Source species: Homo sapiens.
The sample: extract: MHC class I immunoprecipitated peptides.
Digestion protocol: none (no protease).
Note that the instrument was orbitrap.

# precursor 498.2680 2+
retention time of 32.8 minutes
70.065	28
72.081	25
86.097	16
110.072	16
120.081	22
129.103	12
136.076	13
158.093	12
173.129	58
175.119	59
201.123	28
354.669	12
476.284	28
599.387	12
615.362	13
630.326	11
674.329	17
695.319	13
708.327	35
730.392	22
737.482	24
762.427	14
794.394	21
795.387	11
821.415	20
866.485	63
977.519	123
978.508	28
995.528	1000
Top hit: ESFRSITR
How sure: 0.90
PTMs: none
Chemical formula: C42H70N14O14
Theoretical neutral mass: 994.5196 Da
Error: +1.9 ppm
Bonds covered: 3 of 7
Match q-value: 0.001
Residues whose order the peaks leave open: S2-R4, S5-T7
Fragment annotation: immonium L/I = 86.097; immonium F = 120.081; y_1-NH3 = 158.093; y_1 = 175.119; y_4 = 476.284; y_5-NH3 = 615.362; y_6-NH3 = 762.427; b_7 = 821.415; y_7 = 866.485; precursor = 995.528